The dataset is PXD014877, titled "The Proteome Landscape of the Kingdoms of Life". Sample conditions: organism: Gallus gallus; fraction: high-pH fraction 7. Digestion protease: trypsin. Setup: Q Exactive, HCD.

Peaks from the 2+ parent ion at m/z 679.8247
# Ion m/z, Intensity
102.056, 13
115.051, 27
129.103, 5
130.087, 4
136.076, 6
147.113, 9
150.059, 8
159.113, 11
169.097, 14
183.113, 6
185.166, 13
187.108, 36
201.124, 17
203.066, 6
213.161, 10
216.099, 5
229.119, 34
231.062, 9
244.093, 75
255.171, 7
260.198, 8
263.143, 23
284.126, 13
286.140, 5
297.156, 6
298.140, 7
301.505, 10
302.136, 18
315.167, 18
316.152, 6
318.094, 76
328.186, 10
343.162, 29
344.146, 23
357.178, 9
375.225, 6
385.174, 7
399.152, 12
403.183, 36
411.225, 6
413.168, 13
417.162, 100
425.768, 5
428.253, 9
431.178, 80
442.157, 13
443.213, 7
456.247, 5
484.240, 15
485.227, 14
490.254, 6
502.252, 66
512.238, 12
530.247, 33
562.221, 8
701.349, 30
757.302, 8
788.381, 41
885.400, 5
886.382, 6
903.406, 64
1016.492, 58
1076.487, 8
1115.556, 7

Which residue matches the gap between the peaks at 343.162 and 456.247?
Gap: 113.085 | Match: leucine or isoleucine (L/I) | Residue mass: 113.084

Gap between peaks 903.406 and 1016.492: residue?
A gap of 113.086 fits leucine or isoleucine (L/I), residue mass 113.084.

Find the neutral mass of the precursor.
Take the m/z, subtract 1.00728, multiply what remains by 2, and you get 1357.635 Da.

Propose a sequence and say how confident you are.
1. GGEVLDSPNDDIK, 0.99

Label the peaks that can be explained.
102.056 Imm-E, 115.051 b2, 129.103 y1-H2O, 130.087 y1-NH3, 147.113 y1, 216.099 a3, 244.093 b3, 260.198 y2, 286.140 internal GEV, 298.140 internal LDS-H2O, 315.167 a4, 316.152 internal LDS, 328.186 internal VLD, 343.162 b4, 344.146 internal DDI, 375.225 y3, 428.253 a5, 442.157 internal PNDD, 456.247 b5, 490.254 y4, 701.349 y6, 788.381 y7, 885.400 y8-H2O, 886.382 y8-NH3, 903.406 y8, 1016.492 y9, 1115.556 y10

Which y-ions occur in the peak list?
y1, y2, y3, y4, y6, y7, y8, y9 and y10.

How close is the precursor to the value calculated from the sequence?
The theoretical value, m/z 679.8253, yields a relative error of -1.0 ppm.

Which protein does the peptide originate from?
ATP-dependent clpX-like chaperone, mitochondrial (RCJMB04_4h24, Q5ZLX7, Gallus gallus), residues 268 to 280; number of other genes with the same peptide: 1.

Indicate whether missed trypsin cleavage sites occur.
Zero missed sites.